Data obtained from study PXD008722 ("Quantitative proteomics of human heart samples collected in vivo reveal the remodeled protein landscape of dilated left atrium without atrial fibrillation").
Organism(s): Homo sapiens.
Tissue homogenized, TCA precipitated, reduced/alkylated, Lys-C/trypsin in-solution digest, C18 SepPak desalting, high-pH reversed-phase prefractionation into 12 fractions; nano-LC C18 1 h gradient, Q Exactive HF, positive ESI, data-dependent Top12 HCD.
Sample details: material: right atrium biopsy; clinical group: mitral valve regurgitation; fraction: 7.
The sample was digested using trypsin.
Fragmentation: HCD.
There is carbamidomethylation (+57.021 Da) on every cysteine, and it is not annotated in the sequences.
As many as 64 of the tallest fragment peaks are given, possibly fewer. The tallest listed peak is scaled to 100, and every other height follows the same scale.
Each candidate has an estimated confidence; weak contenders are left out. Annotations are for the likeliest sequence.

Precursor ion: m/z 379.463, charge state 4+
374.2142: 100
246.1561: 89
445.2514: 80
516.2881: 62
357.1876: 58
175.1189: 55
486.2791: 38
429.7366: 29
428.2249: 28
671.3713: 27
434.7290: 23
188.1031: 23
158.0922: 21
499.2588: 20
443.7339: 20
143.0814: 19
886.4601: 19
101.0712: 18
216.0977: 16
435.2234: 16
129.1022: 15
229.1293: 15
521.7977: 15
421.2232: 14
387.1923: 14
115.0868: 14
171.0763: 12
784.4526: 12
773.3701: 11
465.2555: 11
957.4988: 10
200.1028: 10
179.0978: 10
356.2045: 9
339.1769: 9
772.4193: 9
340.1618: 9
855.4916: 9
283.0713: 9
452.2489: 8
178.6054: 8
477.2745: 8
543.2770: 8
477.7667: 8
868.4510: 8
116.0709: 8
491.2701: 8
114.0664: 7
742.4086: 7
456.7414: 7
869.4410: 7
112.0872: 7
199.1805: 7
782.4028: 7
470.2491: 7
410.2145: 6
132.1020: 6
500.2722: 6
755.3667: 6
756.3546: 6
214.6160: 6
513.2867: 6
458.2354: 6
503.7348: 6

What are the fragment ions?
m/z 175.1189: y1
m/z 246.1561: y2
m/z 374.2142: y3
m/z 445.2514: y4
m/z 516.2881: y5
m/z 216.0977: b2
m/z 773.3701: b7
m/z 387.1923: b7++
m/z 886.4601: b8
m/z 443.7339: b8++
m/z 500.2722: b9++
m/z 158.0922: y1-NH3
m/z 229.1293: y2-NH3
m/z 356.2045: y3-H2O
m/z 357.1876: y3-NH3
m/z 179.0978: y3-NH3++
m/z 428.2249: y4-NH3
m/z 214.6160: y4-NH3++
m/z 499.2588: y5-NH3
m/z 755.3667: b7-H2O
m/z 756.3546: b7-NH3
m/z 868.4510: b8-H2O
m/z 869.4410: b8-NH3
m/z 434.7290: b8-H2O++
m/z 435.2234: b8-NH3++
m/z 491.2701: b9-H2O++
m/z 188.1031: a2
m/z 115.0868: internal-AA-CO
m/z 143.0814: internal-AA
m/z 200.1028: internal-AQ
m/z 101.0712: immonium Q
m/z 112.0872: immonium R-NH3

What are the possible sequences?
NTKKEGDLIAAQAR (99%)

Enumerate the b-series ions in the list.
b2, b7, b8 and b9.

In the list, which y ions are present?
y1, y2, y3, y4 and y5.

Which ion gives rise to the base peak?
The peak at m/z 374.2142 is the ion y3, which here means the last 3 residues (QAR), charge 1+.